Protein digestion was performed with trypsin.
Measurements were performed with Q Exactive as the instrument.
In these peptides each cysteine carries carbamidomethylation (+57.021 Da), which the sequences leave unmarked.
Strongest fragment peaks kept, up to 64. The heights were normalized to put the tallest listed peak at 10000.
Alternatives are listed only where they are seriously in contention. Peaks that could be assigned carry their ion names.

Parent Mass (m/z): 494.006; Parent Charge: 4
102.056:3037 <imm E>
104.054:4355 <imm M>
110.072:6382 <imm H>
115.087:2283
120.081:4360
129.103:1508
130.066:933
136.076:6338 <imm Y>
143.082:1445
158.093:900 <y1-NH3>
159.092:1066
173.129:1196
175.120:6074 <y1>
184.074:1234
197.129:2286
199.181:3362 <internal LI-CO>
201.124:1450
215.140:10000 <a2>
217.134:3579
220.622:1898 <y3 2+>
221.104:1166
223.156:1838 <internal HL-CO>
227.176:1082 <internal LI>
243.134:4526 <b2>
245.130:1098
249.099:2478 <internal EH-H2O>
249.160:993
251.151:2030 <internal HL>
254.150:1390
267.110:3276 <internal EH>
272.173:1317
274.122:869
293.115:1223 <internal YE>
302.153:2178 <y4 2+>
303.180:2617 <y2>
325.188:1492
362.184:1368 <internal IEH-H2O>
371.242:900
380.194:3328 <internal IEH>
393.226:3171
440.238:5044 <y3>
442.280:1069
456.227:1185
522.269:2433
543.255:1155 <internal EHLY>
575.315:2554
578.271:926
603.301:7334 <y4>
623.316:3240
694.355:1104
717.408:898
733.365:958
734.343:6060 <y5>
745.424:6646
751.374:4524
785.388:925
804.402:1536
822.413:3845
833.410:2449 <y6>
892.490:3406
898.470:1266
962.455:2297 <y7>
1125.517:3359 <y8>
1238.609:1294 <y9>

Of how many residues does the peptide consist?
It has 15 residues.

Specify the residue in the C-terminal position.
Residue: arginine (R).

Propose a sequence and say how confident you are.
LELIEHLYEVMYHQR
Confidence: very strong, 99%

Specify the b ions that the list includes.
b2.